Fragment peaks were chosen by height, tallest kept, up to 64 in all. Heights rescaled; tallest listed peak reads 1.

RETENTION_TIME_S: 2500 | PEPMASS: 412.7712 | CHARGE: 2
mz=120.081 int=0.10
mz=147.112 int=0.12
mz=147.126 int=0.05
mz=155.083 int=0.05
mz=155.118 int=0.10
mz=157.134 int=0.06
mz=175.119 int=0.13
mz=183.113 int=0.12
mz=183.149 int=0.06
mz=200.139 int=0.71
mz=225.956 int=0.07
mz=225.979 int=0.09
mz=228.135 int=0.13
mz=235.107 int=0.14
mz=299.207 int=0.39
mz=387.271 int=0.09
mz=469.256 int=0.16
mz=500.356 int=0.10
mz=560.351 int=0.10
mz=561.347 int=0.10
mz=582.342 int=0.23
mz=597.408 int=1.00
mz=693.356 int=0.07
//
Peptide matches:
1. NLPLLVR, probability 0.95
Share of listed intensity explained: 61%; Bonds covered: 4 of 6; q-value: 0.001; Order not shown by the fragments: N1-L2, L5-V6
Marked peaks:
ion	m/z
y1	175.119
a2	200.139
b2	228.135
y5++	299.207
y3	387.271
y4	500.356
y5	597.408

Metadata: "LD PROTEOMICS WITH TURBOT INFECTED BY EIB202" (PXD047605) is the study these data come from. This one is from Scophthalmus maximus. Recorded for this sample: material: liver lipid droplets; time: 48 hours post-injection; treatment: PBS injection (control). Protein cleavage by trypsin. Tandem mass spectra were obtained on Q Exactive HF by means of HCD fragmentation.